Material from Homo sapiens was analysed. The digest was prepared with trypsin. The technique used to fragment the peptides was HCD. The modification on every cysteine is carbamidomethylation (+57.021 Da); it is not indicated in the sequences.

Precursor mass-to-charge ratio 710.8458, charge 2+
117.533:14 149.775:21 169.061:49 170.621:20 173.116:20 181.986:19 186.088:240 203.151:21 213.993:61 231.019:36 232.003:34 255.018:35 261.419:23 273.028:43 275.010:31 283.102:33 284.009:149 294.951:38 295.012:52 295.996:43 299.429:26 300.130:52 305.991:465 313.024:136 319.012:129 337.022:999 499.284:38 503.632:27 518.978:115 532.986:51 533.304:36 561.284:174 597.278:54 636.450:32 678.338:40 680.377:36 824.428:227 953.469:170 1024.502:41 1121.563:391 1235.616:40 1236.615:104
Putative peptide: GQNPAEGSFSTLGR, probability 99%
Chemical formula: C59H93N19O22
Mass error: +2.0 ppm
Matched intensity: 34%
Species: Homo sapiens
Residues the ladder does not order: G1-Q2, G7-S8, S10-R14
Fragment annotation: 169.06: b2-NH3, 186.09: b2, 283.10: b3-NH3, 300.13: b3, 533.30: y5, 561.28: y11 2+, 680.38: y6, 824.43: y8, 953.47: y9, 1024.50: y10, 1121.56: y11, 1235.62: y12